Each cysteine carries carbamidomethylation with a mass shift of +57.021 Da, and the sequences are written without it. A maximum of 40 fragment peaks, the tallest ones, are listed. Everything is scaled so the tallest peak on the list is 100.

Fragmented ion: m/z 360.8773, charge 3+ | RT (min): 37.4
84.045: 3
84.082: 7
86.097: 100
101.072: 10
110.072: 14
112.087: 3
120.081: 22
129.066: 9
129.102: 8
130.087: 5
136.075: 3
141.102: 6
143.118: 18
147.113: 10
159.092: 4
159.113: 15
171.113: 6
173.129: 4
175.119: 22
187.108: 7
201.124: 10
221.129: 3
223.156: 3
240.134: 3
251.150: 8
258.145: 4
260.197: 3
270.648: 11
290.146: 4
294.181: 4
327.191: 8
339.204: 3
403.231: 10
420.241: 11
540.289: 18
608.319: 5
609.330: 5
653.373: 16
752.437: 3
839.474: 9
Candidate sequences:
- AGLSVLHLDR (99%)
Calculated monoisotopic mass: 1079.6087 Da
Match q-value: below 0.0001
Measured neutral mass: 1079.610 Da
Residues the ladder does not order: A1-G2
Ions assigned: 175.119 y1, 290.146 y2, 403.231 y3, 540.289 y4, 270.648 y4(2+), 653.373 y5, 327.191 y5(2+), 752.437 y6, 839.474 y7, 420.241 y7(2+), 129.066 b2, 101.072 a2, 143.118 int(GL-CO), 159.113 int(SV-CO), 171.113 int(GL), 173.129 int(LS-CO), 187.108 int(SV), 201.124 int(LS), 223.156 int(LH-CO), 240.134 int(GLS-H2O), 251.150 int(LH), 258.145 int(GLS), 86.097 L/I immonium, 110.072 H immonium, 112.087 R-NH3 immonium

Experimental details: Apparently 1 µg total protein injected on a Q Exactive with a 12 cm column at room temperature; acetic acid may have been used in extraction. The proteins were cleaved with trypsin. Fragmentation = HCD.